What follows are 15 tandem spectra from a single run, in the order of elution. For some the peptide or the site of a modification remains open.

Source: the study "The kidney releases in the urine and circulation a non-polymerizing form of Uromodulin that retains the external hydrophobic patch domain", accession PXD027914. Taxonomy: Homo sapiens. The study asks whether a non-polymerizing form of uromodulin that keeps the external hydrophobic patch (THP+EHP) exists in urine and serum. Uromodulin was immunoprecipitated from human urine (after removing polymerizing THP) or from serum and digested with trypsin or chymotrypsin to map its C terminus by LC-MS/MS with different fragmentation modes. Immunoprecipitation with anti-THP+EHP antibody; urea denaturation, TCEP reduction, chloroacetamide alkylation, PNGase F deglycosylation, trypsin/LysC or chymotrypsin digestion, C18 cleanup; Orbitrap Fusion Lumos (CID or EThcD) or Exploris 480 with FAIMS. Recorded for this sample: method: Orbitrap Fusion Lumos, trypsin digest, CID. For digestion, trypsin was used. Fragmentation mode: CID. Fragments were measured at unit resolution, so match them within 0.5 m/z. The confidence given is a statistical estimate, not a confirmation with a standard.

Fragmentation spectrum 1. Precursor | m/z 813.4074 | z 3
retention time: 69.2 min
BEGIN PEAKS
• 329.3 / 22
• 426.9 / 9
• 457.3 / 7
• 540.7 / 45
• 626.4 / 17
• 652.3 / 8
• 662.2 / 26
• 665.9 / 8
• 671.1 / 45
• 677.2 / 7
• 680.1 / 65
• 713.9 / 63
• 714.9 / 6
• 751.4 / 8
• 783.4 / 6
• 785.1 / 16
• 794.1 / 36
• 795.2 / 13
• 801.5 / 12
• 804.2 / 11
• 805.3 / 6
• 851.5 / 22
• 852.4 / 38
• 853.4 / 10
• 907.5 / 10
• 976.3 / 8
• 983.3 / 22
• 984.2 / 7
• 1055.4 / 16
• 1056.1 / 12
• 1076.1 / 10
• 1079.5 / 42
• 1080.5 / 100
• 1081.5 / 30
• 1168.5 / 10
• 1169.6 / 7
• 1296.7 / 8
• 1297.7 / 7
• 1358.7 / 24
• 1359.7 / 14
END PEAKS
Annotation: 329.3 is y3 | 626.4 is y6 | 852.4 is y8 | 426.9 is y8²⁺ | 1080.5 is y10 | 540.7 is y10²⁺ | 801.5 is y15²⁺ | 1358.7 is b13 | 680.1 is b13²⁺ | 794.1 is b15²⁺ | 1055.4 is b20²⁺ | 785.1 is b15-H2O²⁺ | 853.4 is y8 iso1 | 1081.5 is y10 iso1 | 1359.7 is b13 iso1
Proposed sequence: GQPLSPEKYVTSAPMPEPQ[Deamidated]APGR, 85%
Precursor error: +2.3 ppm | Neutral mass: 2437.200 Da

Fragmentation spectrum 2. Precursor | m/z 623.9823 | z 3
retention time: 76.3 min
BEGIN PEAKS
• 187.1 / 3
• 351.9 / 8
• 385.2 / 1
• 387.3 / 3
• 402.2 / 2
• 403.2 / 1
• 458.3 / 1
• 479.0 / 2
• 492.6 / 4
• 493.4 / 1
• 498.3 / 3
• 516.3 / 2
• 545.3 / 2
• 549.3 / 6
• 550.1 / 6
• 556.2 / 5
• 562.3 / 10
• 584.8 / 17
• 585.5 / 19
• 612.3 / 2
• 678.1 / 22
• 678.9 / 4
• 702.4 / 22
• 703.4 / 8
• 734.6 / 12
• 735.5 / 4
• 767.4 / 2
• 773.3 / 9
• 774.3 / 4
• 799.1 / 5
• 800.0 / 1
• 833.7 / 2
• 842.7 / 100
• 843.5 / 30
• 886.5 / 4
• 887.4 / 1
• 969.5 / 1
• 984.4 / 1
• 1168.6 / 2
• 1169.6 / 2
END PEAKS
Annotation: 702.4 is y6 | 351.9 is y6²⁺ | 773.3 is y7 | 387.3 is y7²⁺ | 886.5 is y8 | 734.6 is y13²⁺ | 402.2 is b3 | 984.4 is b8 | 1168.6 is b10 | 584.8 is b10²⁺ | 678.1 is y12-NH3²⁺ | 703.4 is y6 iso1 | 887.4 is y8 iso1 | 1169.6 is b10 iso1
Proposed sequence: KLC[Carbamidomethyl]PDC[Carbamidomethyl]PLLAPLN[Deamidated]DSR, 80%
Neutral mass: 1868.925 Da

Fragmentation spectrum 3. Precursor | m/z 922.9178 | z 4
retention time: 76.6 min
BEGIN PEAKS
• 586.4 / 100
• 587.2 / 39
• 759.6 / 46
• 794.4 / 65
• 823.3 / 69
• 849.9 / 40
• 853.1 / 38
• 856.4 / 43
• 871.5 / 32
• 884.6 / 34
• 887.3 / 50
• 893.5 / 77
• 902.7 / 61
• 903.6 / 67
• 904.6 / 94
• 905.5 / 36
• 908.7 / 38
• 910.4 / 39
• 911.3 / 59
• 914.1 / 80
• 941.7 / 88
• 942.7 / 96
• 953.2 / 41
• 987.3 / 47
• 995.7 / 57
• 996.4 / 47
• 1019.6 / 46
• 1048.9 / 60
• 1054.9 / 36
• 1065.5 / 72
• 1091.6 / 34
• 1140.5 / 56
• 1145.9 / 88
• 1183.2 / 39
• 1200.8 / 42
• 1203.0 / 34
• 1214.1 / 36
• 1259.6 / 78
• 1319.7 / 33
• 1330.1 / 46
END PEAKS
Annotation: 893.5 is y8 | 887.3 is y15²⁺ | 995.7 is y17²⁺ | 849.9 is b13²⁺
Proposed sequence: YKDHSPC[Carbamidomethyl]YGYQWLSEEHQDAYHSANLVFSR at M+1, 45%; YKDHSPC[Carbamidomethyl]YGYQ[Deamidated]WLSEEHQDAYHSANLVFSR, 5%
The extra dalton could be deamidation or an isotope peak.
Neutral mass: 3687.642 Da (M+1 peak)

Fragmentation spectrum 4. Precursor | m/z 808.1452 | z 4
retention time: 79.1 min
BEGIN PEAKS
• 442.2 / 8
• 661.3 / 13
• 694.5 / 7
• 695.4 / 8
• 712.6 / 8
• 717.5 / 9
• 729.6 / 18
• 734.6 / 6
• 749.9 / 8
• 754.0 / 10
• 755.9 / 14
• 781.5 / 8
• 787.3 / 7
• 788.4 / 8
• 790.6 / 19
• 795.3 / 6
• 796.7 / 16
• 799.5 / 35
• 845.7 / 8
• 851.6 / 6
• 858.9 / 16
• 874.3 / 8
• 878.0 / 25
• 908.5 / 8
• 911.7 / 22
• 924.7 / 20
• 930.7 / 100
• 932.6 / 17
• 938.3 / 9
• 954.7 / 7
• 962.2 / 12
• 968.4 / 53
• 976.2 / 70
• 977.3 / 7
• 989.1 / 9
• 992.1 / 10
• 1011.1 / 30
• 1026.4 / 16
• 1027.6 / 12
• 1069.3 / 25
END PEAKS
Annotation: 694.5 is y6 | 1026.4 is y9 | 755.9 is y13²⁺ | 874.3 is y15²⁺ | 930.7 is y16²⁺ | 712.6 is y18³⁺ | 695.4 is b6 | 851.6 is b15-H2O²⁺
Proposed sequence: Q[Deamidated]QTQHAVEGDC[Carbamidomethyl]DIHVLKQDGQFSVLFTK, 20%; QQ[Deamidated]TQHAVEGDC[Carbamidomethyl]DIHVLKQDGQFSVLFTK, 15%; QQTQ[Deamidated]HAVEGDC[Carbamidomethyl]DIHVLKQDGQFSVLFTK, 15%; QQTQHAVEGDC[Carbamidomethyl]DIHVLKQDGQFSVLFTK at M+1, 10%
Neutral mass: 3228.552 Da

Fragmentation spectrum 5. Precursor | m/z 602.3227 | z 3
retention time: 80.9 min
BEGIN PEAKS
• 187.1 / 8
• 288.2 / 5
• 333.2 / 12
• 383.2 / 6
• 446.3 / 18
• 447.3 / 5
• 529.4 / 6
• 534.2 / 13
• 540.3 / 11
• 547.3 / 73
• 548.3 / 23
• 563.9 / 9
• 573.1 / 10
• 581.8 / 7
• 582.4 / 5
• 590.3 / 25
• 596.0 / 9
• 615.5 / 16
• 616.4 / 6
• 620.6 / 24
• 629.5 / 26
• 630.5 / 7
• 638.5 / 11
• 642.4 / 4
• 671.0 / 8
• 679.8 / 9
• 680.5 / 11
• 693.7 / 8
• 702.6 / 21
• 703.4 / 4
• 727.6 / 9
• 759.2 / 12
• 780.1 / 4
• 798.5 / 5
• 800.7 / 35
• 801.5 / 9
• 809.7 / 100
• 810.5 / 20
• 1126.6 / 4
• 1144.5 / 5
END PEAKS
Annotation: 333.2 is y3 | 446.3 is y4 | 547.3 is y5 | 581.8 is y10²⁺ | 638.5 is y11²⁺ | 702.6 is y12²⁺ | 759.2 is y13²⁺ | 809.7 is y14²⁺ | 540.3 is y14³⁺ | 187.1 is b2 | 288.2 is b3 | 1144.5 is b10 | 679.8 is b12²⁺ | 780.1 is b14²⁺ | 693.7 is y12-H2O²⁺ | 800.7 is y14-H2O²⁺ | 383.2 is b4-H2O | 1126.6 is b10-H2O | 563.9 is b10-H2O²⁺ | 620.6 is b11-H2O²⁺ | 671.0 is b12-H2O²⁺ | 727.6 is b13-H2O²⁺ | 629.5 is b11²⁺ or y11-H2O²⁺ | 596.0 is p-H2O³⁺ | 447.3 is y4 iso1 | 548.3 is y5 iso1
Proposed sequence: SVTLQIYN[Deamidated]HSLTLSAR at M+1, 90%
Neutral mass: 1803.946 Da (M+1 peak)

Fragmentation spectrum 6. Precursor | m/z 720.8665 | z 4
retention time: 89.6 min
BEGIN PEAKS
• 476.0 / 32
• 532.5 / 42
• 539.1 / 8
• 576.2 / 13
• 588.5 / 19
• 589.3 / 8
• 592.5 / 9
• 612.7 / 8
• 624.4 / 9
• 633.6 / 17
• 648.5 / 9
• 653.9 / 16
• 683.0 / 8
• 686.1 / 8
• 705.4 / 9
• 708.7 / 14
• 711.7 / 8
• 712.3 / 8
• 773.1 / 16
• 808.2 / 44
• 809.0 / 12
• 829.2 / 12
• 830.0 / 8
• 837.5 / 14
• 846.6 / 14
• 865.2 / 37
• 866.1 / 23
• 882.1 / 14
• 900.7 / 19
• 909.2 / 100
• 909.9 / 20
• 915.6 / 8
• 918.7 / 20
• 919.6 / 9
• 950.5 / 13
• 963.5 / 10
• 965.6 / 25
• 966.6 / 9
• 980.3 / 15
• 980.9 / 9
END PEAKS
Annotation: 808.2 is y15²⁺ | 624.4 is b5 | 837.5 is b7 | 950.5 is b8 | 476.0 is b8²⁺ | 532.5 is b9²⁺ | 633.6 is b11²⁺ | 882.1 is b16²⁺ | 705.4 is b6-H2O | 909.2 is y25³⁺ or y17²⁺
Proposed sequence: RPQELVNLLSDPDQ[Deamidated]GVEVTGHFETAK, 40%; RPQELVNLLSDPDQGVEVTGHFETAK at M+1, 35%
The extra dalton could be deamidation or an isotope peak.
Neutral mass: 2879.437 Da

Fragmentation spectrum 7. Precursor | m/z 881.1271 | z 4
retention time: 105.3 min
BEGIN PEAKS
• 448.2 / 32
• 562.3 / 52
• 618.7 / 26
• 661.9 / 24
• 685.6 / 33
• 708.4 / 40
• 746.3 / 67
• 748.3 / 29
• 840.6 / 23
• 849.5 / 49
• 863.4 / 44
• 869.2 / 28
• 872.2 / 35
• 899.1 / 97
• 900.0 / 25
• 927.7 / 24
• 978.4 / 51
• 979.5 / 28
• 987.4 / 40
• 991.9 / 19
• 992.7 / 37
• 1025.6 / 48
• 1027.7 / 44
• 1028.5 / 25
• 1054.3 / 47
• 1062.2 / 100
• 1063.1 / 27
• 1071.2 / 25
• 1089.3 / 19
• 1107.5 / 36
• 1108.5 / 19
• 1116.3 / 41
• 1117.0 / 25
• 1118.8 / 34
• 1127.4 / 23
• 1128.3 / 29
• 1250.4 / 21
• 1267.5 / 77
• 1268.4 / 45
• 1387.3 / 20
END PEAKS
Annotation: 448.2 is y4 | 863.4 is y15²⁺ | 1116.3 is y20²⁺ | 849.5 is b16²⁺ | 899.1 is b17²⁺ | 927.7 is b18²⁺ | 618.7 is b18³⁺ | 661.9 is b19³⁺ | 1027.7 is b20²⁺ | 685.6 is b20³⁺ | 1071.2 is b21²⁺ | 1127.4 is b22²⁺ | 1387.3 is b26²⁺ | 1025.6 is b28³⁺ | 1250.4 is y10-H2O | 1089.3 is y30-H2O³⁺ | 840.6 is b16-H2O²⁺ | 991.9 is y18²⁺ or b19²⁺
Proposed sequence: THTN[Deamidated]ISESHPN[Deamidated]ATFSAVGEASIC[Carbamidomethyl]EDDDWSGER, 65%
Neutral mass: 3520.479 Da

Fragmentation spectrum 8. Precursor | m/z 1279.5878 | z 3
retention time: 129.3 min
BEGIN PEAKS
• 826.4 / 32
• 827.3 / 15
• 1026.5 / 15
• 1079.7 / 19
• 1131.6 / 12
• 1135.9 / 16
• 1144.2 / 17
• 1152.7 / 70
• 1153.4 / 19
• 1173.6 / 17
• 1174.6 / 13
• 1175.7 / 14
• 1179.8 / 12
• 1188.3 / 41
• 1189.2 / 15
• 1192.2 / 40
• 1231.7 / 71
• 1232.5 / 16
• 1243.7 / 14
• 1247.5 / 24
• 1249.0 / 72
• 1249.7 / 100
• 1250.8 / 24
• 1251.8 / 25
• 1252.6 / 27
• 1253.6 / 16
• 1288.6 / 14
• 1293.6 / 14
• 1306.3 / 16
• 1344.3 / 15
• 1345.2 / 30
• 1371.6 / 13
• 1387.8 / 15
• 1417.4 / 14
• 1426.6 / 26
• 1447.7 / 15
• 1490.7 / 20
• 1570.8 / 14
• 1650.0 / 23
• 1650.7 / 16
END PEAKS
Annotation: 826.4 is y7 | 1026.5 is y9 | 1173.6 is y10 | 1288.6 is y11 | 1152.7 is y21²⁺ | 1188.3 is y22²⁺ | 1231.7 is y23²⁺ | 1426.6 is y26²⁺ | 1490.7 is y27²⁺ | 1570.8 is y28²⁺ | 1650.0 is y30²⁺ | 1192.2 is y32³⁺ | 827.3 is y7 iso1
Proposed sequence: FDFQGTC[Carbamidomethyl]EYLLSAPC[Carbamidomethyl]HGPPLGAEN[Deamidated]FTVTVANEHR at M+1, 80%
Neutral mass: 3835.742 Da (M+1 peak)

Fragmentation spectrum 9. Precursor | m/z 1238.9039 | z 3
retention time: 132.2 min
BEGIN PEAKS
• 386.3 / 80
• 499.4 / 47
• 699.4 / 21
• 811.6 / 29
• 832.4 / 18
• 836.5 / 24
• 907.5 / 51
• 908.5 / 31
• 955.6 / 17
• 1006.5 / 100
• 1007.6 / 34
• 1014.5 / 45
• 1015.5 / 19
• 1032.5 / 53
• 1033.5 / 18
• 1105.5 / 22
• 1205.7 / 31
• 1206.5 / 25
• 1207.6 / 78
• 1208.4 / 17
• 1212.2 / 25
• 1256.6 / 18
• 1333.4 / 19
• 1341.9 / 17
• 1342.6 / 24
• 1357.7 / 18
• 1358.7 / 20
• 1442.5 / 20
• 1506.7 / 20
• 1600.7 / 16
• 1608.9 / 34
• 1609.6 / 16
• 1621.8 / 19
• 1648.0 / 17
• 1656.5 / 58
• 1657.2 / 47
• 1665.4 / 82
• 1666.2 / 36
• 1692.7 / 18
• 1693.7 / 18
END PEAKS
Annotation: 386.3 is y3 | 499.4 is y4 | 699.4 is y6 | 836.5 is y7 | 907.5 is y8 | 1006.5 is y9 | 1256.6 is y11 | 1357.7 is y12 | 1621.8 is y14 | 811.6 is y14²⁺ | 1341.9 is y23²⁺ | 1442.5 is y25²⁺ | 832.4 is b7 | 1032.5 is b9 | 1506.7 is b13 | 1692.7 is b14 | 1608.9 is b28²⁺ | 1665.4 is b29²⁺ | 1014.5 is b9-H2O | 1656.5 is b29-H2O²⁺ | 908.5 is y8 iso1 | 1007.6 is y9 iso1 | 1015.5 is b9-H2O iso1 | 1033.5 is b9 iso1 | 1693.7 is b14 iso1
Proposed sequence: YFAHSILTVSEEEWNTGETYTC[Trioxidation]VVAHEALPNR, 40%
Neutral mass: 3713.690 Da

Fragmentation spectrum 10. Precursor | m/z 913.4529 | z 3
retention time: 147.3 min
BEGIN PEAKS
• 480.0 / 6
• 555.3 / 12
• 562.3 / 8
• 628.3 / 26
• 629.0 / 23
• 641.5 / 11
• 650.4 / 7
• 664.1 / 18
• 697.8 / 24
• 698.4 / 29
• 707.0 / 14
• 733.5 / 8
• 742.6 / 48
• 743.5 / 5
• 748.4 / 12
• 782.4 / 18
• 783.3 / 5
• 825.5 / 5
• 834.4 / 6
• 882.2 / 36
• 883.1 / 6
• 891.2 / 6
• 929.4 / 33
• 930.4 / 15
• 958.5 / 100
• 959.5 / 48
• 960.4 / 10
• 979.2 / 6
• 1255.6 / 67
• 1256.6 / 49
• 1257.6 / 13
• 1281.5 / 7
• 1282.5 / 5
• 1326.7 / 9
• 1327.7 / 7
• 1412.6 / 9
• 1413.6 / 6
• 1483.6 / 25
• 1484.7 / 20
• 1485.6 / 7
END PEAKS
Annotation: 562.3 is y5 | 748.4 is y6 | 958.5 is y8 | 480.0 is y8²⁺ | 1255.6 is y11 | 628.3 is y11²⁺ | 1326.7 is y12 | 664.1 is y12²⁺ | 979.2 is y18²⁺ | 555.3 is b5 | 782.4 is b7 | 929.4 is b8 | 650.4 is b12²⁺ | 1412.6 is b13 | 707.0 is b13²⁺ | 1483.6 is b14 | 742.6 is b14²⁺ | 834.4 is b16²⁺ | 891.2 is b17²⁺ | 1281.5 is b12-H2O | 641.5 is b12-H2O²⁺ | 697.8 is b13-H2O²⁺ | 733.5 is b14-H2O²⁺ | 825.5 is b16-H2O²⁺ | 882.2 is b17-H2O²⁺ | 783.3 is b7 iso1 | 930.4 is b8 iso1 | 959.5 is y8 iso1 | 1256.6 is y11 iso1 | 1327.7 is y12 iso1 | 1413.6 is b13 iso1 | 1484.7 is b14 iso1
Proposed sequence: NPNNDQVFPN[Deamidated]GTLAPSIPIWGGSWR, 85%
Precursor error: +4.4 ppm | Neutral mass: 2737.337 Da

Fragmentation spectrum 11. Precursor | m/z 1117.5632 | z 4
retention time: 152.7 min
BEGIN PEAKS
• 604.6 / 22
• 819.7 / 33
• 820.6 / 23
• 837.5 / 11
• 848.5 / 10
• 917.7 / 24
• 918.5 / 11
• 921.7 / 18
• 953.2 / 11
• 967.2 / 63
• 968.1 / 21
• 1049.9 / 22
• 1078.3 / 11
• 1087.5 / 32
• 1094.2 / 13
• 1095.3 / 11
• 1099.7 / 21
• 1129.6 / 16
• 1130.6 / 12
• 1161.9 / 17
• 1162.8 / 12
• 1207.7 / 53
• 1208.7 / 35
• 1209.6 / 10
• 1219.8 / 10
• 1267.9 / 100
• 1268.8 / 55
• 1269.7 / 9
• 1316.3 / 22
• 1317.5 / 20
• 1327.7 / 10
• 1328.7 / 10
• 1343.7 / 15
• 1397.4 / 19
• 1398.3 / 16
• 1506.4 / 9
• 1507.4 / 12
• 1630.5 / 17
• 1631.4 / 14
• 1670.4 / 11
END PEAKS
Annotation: 1207.7 is y11 | 604.6 is y11²⁺ | 819.7 is y15²⁺ | 1161.9 is y21²⁺ | 1267.9 is y23²⁺ | 1397.4 is y25²⁺ | 1506.4 is y27²⁺ | 837.5 is b15²⁺ | 917.7 is b16²⁺ | 967.2 is b17²⁺ | 1049.9 is b28³⁺ | 1630.5 is b29²⁺ | 1087.5 is b29³⁺ | 1208.7 is y11 iso1
Proposed sequence: VDHRGLTFQQN[Deamidated]ASSMC[Carbamidomethyl]VPDQDTAIRVFAIPPSFASIFLTK at M+1, 45%
Neutral mass: 4466.224 Da (M+1 peak)

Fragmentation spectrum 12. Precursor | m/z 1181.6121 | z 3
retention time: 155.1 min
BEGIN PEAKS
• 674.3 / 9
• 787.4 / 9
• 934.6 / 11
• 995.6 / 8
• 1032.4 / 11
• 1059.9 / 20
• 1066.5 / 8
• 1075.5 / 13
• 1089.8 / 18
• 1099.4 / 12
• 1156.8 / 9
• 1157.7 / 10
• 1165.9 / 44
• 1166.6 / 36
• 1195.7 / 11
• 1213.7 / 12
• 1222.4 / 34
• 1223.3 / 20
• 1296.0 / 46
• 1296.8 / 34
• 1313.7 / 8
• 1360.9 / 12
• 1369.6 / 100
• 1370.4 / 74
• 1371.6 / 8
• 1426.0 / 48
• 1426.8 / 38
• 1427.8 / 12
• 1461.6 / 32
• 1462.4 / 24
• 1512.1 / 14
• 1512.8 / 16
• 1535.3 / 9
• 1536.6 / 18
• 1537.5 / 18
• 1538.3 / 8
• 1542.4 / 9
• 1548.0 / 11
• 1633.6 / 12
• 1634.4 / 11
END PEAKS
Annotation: 1313.7 is y11 | 995.6 is y17²⁺ | 1059.9 is y18²⁺ | 1165.9 is y20²⁺ | 1222.4 is y21²⁺ | 1296.0 is y22²⁺ | 1369.6 is y23²⁺ | 1426.0 is y24²⁺ | 1461.6 is y25²⁺ | 1512.1 is y26²⁺ | 1548.0 is y27²⁺ | 1032.4 is y27³⁺ | 1089.8 is y29³⁺ | 1099.4 is b10 | 1535.3 is b27²⁺ | 1213.7 is y21-H2O²⁺ | 1360.9 is y23-H2O²⁺ | 674.3 is b7-H2O | 1195.7 is b11-NH3 | 787.4 is b8-H2O or b21³⁺
Proposed sequence: YLGN[Deamidated]ATAIFFLPDEGKLQHLEN[Deamidated]ELTHDIITK, 85%
Precursor error: +4.6 ppm | Neutral mass: 3541.814 Da

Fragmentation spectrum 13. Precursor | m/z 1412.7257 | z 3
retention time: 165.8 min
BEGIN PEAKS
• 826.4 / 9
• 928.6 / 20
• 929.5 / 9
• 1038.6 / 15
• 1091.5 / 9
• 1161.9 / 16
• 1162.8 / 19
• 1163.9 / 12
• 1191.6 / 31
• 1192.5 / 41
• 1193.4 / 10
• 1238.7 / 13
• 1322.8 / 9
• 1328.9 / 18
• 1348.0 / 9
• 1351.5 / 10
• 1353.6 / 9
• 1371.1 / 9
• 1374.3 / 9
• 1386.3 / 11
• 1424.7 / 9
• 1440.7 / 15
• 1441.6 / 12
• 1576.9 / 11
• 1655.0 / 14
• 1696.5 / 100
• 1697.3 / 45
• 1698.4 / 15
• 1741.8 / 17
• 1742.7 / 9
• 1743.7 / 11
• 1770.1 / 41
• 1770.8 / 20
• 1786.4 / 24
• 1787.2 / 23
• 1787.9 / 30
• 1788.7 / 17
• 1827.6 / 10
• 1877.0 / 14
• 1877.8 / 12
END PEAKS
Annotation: 928.6 is y9 | 1091.5 is y10 | 1238.7 is y11 | 1353.6 is y12 | 1440.7 is y13 | 1696.5 is y31²⁺ | 1770.1 is y32²⁺ | 1877.0 is y34²⁺ | 1038.6 is b10 | 1374.3 is y25-H2O²⁺ | 826.4 is b8-H2O | 929.5 is y9 iso1 | 1441.6 is y13 iso1
Proposed sequence: ANPTVTLFPPSSEELQANKATLVC[Carbamidomethyl]LISDFYPGAVTVAWK at M+1, 25%; AN[Deamidated]PTVTLFPPSSEELQANKATLVC[Carbamidomethyl]LISDFYPGAVTVAWK, 20%; ANPTVTLFPPSSEELQAN[Deamidated]KATLVC[Carbamidomethyl]LISDFYPGAVTVAWK, 5%
Neutral mass: 4235.155 Da (M+1 peak)

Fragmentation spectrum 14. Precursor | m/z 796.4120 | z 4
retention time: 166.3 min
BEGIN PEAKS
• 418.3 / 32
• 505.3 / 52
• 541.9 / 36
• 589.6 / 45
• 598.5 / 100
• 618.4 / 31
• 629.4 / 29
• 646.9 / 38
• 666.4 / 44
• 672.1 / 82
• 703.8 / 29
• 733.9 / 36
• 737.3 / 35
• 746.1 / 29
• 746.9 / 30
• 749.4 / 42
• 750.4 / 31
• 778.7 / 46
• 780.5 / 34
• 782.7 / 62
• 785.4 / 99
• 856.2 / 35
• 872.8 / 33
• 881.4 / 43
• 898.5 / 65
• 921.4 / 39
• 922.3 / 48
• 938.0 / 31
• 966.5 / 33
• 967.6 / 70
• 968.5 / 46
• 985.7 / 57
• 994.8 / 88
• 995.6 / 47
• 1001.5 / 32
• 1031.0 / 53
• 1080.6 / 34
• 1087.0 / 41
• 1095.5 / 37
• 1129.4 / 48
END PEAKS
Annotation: 418.3 is y4 | 505.3 is y5 | 618.4 is y6 | 749.4 is y7 | 967.6 is y9 | 921.4 is y18²⁺ | 994.8 is y19²⁺ | 780.5 is b7 | 541.9 is b10²⁺ | 598.5 is b11²⁺ | 672.1 is b12²⁺
Proposed sequence: QLAHQSN[Deamidated]STNIFFSPVSIATAFAMLSLGTK, 30%; QLAHQSNSTN[Deamidated]IFFSPVSIATAFAMLSLGTK, 20%; Q[Deamidated]LAHQSNSTNIFFSPVSIATAFAMLSLGTK, 15%; QLAHQ[Deamidated]SNSTNIFFSPVSIATAFAMLSLGTK, 15%
The site of the modification is ambiguous.
Neutral mass: 3181.619 Da

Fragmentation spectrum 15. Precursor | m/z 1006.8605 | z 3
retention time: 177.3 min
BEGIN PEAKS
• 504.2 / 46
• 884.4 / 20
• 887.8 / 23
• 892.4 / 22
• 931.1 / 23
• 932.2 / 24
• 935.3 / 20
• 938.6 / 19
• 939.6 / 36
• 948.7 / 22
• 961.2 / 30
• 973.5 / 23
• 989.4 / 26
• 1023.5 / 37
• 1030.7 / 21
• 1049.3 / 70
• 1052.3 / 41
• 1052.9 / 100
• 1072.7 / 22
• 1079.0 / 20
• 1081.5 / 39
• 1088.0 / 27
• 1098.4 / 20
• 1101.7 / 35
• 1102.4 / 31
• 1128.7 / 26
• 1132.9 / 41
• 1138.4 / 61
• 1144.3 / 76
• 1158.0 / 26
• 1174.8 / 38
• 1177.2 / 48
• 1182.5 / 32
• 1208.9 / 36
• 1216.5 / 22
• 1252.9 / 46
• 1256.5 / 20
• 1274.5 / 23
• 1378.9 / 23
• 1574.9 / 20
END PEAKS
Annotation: none made
Proposed sequence: unassigned
Neutral mass: 3017.560 Da